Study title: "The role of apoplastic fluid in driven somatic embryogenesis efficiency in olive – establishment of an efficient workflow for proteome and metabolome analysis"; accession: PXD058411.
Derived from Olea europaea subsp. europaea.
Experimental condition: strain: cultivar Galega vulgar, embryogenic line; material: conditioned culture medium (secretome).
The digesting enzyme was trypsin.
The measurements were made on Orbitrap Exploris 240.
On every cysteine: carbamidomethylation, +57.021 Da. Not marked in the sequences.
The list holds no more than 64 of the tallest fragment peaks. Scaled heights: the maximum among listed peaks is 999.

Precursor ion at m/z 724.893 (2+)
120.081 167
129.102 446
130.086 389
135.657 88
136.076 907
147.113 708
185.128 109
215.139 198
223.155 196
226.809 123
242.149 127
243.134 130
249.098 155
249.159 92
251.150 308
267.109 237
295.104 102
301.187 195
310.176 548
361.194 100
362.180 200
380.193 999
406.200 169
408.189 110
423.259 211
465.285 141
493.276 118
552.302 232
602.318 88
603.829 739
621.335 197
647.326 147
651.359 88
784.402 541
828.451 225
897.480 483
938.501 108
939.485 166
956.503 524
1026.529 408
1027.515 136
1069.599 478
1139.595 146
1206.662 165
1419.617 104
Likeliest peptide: LEHLQYLELYK
Reliability: 0.99
Other contenders: none found
Modifications: none
Elemental formula: C69H105N15O19
Calculated monoisotopic mass: 1447.7711 Da
Share of listed intensity explained: 87%
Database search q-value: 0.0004
Precursor neutral mass: 1447.771 Da
Order not fixed by the main ion series: L1-E2
Identified fragments:
y1: 147.113
y2: 310.176
y3: 423.259
y4: 552.302
y6: 828.451
y7: 956.503
y8: 1069.599
y9: 1206.662
y9^2: 603.829
b2: 243.134
b3: 380.193
b4: 493.276
b5: 621.335
b6: 784.402
b7: 897.480
b8: 1026.529
b9: 1139.595
y1-H2O: 129.102
y1-NH3: 130.086
y7-H2O: 938.501
y7-NH3: 939.485
b3-H2O: 362.180
a2: 215.139
a4: 465.285
internal HL-CO: 223.155
internal LQ: 242.149
internal EH-H2O: 249.098
internal HL: 251.150
internal EH: 267.109
internal YLE: 406.200
Y immonium: 136.076